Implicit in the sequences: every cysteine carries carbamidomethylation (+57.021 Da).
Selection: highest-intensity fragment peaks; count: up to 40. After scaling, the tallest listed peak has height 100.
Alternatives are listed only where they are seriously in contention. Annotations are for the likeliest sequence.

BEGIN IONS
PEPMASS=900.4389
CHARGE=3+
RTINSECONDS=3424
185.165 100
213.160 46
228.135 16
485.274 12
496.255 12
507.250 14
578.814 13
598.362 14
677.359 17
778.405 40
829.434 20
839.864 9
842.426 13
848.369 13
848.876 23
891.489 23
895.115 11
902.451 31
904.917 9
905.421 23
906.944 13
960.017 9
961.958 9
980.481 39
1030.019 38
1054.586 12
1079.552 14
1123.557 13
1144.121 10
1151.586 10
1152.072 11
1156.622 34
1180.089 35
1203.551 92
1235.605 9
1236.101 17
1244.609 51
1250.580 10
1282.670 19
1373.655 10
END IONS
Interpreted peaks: [(507.250, "y5"), (677.359, "y7 +AV"), (778.405, "y8 +T"), (891.489, "y9 +L"), (1236.101, "y23²⁺"), (848.369, "b15²⁺"), (904.917, "b16²⁺ +L"), (839.864, "b15-NH3²⁺"), (228.135, "int(AVG)"), (848.876, "b15²⁺ iso1")]
Peptide: LDLSHCSHLTDQSSNLLTAVGSSTR
Probability correct: 0.90
Lower-ranked matches: none
Chemical formula: C110H183N35O42S
Calculated monoisotopic mass: 2698.2981 Da
Precursor error: -1.2 ppm
Backbone bonds with an ion: 6 of 24
From protein: Lysine-specific demethylase 2A (Kdm2a, P59997)
Taxon: Mus musculus
Observed mass: 2698.295 Da

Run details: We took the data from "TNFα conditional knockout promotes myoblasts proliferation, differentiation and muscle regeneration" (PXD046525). The sample was prepared from Mus musculus. Enzyme: trypsin. Data were collected with HCD fragmentation on Orbitrap Exploris 480.